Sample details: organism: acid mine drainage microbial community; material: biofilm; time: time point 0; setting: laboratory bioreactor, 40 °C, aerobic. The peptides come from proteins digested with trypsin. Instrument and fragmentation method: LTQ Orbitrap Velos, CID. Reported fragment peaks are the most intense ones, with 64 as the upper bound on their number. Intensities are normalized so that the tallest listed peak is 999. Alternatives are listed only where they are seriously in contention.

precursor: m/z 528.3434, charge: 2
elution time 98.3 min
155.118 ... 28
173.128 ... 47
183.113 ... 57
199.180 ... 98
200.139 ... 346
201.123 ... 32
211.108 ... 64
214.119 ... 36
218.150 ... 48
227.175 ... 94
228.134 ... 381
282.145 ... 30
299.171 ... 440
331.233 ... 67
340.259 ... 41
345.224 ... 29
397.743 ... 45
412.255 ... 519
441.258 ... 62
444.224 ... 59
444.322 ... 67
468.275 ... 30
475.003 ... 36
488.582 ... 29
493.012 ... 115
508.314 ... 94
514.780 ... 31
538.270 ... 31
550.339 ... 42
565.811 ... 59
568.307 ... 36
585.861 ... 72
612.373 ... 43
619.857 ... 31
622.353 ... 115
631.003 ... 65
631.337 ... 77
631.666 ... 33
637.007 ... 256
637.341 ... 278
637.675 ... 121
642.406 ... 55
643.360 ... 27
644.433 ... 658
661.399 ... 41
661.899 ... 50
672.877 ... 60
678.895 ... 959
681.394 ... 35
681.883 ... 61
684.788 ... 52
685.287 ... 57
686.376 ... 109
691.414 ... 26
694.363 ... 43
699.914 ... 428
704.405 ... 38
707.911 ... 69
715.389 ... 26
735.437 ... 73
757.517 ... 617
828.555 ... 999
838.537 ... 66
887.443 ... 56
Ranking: {"NLAILSLLAK": 0.99}
PTMs: none; Elemental formula: C49H90N12O13; Monoisotopic mass: 1054.6750 Da; Precursor mass error: -2.6 ppm; Bond coverage: 6 of 9; Precursor neutral mass: 1054.672 Da; Specificity: one end was not made by the enzyme; Residues whose order the peaks leave open: N1-L2, L5-S6, A9-K10
Interpreted peaks:
218.15 y2+
331.23 y3+
444.32 y4+
644.43 y6+
757.52 y7+
828.56 y8+
228.13 b2+
299.17 b3+
412.26 b4+
612.37 b6+
838.54 b8+
201.12 y2-NH3+
211.11 b2-NH3+
282.15 b3-NH3+
508.31 b5-NH3+
200.14 a2+
199.18 IL-CO internal
227.18 IL internal